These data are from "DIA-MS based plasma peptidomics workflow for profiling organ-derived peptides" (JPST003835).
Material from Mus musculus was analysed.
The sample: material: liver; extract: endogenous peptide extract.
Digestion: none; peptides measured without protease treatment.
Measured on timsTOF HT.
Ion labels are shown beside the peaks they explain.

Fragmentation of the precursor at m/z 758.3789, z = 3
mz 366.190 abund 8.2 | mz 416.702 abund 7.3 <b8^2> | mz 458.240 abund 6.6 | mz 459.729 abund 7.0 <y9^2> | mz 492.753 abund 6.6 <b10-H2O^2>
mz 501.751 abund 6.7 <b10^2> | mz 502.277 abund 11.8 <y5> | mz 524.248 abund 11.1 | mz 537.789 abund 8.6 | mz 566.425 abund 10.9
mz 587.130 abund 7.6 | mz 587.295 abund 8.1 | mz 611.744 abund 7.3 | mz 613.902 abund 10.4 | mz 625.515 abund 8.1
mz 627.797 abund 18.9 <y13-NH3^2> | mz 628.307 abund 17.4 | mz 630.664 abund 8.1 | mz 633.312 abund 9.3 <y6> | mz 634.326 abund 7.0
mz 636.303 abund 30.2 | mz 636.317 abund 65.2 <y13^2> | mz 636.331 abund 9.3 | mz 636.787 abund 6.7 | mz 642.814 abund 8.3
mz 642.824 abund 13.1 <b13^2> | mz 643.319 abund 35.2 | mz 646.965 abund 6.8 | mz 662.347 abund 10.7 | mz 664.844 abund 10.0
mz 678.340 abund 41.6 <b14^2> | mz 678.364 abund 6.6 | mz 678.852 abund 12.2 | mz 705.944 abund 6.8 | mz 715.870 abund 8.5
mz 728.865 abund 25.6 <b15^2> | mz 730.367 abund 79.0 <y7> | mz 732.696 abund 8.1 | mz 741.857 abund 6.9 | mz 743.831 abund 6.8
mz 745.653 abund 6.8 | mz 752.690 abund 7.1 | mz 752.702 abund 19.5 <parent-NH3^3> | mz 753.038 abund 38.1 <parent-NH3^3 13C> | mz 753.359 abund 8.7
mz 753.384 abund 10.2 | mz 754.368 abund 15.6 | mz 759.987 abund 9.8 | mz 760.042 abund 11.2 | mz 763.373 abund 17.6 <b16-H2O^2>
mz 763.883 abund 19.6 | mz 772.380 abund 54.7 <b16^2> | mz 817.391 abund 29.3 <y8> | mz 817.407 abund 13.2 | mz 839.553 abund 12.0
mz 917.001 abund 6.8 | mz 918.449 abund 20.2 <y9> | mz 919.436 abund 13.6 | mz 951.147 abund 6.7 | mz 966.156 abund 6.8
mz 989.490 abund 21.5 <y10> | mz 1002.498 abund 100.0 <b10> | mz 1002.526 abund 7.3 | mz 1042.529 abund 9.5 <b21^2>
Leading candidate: SSGPFREAGLPGQATSPMGRVNG
Match confidence: 0.90
Calculated monoisotopic mass: 2272.1019 Da; Precursor mass error: +5.7 ppm; Matched intensity: 57%; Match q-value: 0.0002; Protein: Atypical kinase COQ8A, mitochondrial (Coq8a, Q60936); Residues: 118-140; Observed mass: 2272.115 Da; Stretches of unproven order: S1-A8, G9-L10, P11-Q13, G19-V21, N22-G23